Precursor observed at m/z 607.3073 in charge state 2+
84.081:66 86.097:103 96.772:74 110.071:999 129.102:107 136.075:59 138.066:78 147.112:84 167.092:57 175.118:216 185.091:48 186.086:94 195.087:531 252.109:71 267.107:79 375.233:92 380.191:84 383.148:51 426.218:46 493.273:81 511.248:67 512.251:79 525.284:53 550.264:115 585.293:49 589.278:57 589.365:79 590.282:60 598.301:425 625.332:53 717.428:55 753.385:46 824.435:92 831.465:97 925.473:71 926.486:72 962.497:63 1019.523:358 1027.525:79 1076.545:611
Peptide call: HGGMNQTITVR - confident
Calculated monoisotopic mass: 1212.6033 Da | Share of listed intensity explained: 69% | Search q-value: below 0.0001 | Residues the ladder does not order: T7-I8, T9-V10
Peaks accounted for: 110.071 -> immonium H, 1076.545 -> y10, 195.087 -> b2, 598.301 -> prec-18^2, 1019.523 -> y9, 175.118 -> y1, 86.097 -> immonium L/I, 831.465 -> y7, 375.233 -> y3, 589.365 -> y5, 252.109 -> b3, 511.248 -> b10-18^2, 962.497 -> y8, 167.092 -> a2, 717.428 -> y6, 383.148 -> b4

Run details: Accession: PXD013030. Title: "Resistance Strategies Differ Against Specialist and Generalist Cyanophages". Proteolytic enzyme: trypsin. Fragment spectra were generated by HCD and measured on Q Exactive.